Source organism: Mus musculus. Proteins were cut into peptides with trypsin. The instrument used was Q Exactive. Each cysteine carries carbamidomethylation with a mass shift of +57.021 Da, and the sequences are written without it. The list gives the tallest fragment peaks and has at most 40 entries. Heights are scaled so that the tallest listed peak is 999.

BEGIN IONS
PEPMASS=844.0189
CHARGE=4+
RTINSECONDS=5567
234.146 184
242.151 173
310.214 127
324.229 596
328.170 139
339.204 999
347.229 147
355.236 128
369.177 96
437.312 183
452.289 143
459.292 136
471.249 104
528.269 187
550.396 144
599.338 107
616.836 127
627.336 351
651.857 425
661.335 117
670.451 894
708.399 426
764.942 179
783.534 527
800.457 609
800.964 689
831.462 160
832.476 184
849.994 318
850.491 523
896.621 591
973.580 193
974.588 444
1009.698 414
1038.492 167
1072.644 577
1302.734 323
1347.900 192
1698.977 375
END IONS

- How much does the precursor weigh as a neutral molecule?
  The neutral mass is 3372.046 Da, from (m/z − 1.00728) × 4.

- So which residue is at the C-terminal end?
  Lysine (K).

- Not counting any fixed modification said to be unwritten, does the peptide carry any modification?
  Modifications to report: none.

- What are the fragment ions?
  y2 +SK	234.146
y3 +I	347.229
y6 +PLL	670.451
y7 +L	783.534
y8 +I	896.621
y9 +I	1009.698
y12 +PLQ	1347.900
b4	471.249
b5 +G	528.269
b6 +V	627.336
b12++	651.857
b13++ +L	708.399
b14++ +L	764.942
b15++ +A	800.457
b16 +V	1698.977
b16++	849.994
a6	599.338
int(LQ)	242.151
int(VPL)	310.214
int(ILP)	324.229
int(VPM)	328.170
int(PLQ)	339.204
int(LQI)	355.236
int(IILP)	437.312
int(PLQI)	452.289
b15++ M+1	800.964
b16++ M+1	850.491

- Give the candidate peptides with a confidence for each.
  LVEEGVPKEHLALLAVPMVPLQIILPLLISK (near certain, 99%)

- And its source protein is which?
  Acetyl-coenzyme A transporter 1 (Slc33a1, Q99J27), residues 336 to 366.

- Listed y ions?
  y2, y3, y6, y7, y8, y9 and y12.

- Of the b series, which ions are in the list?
  b4, b5, b6, b12, b13, b14, b15 and b16.